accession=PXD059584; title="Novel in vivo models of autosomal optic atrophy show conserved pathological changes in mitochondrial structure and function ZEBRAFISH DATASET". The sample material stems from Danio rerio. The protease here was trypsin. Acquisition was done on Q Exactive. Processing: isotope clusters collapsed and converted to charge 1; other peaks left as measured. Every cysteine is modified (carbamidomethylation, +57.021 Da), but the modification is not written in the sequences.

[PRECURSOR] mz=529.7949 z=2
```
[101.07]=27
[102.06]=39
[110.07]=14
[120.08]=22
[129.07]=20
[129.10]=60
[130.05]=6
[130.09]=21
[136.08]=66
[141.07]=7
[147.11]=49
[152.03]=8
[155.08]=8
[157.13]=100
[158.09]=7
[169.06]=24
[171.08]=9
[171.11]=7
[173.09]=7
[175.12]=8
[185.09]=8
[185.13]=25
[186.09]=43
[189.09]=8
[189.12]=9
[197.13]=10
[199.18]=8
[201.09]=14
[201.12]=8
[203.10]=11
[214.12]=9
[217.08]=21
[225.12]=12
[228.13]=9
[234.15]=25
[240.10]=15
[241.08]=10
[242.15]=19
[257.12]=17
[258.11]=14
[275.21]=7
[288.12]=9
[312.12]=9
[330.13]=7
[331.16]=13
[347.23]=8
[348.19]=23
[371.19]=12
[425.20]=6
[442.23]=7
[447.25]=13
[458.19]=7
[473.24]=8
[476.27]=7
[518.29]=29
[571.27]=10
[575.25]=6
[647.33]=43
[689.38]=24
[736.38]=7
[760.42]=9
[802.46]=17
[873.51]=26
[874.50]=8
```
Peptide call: GQAINVELSK
Probability: 99%
Other candidates: none
Modifications: none | Chemical formula: C45H79N13O16 | Monoisotopic mass: 1057.5768 Da | Share of listed intensity explained: 37% | Bond coverage: 7 of 9 | Organism: Danio rerio | Neutral mass: 1057.575 Da | Residues the ladder does not order: G1-Q2, N5-V6
Fragment ions: [(101.07, "immonium Q"), (102.06, "immonium E"), (129.10, "y1-H2O"), (130.09, "y1-NH3"), (147.11, "y1"), (158.09, "a2"), (169.06, "b2-NH3"), (186.09, "b2"), (234.15, "y2"), (240.10, "b3-NH3"), (257.12, "b3"), (347.23, "y3"), (476.27, "y4"), (689.38, "y6"), (802.46, "y7"), (873.51, "y8")]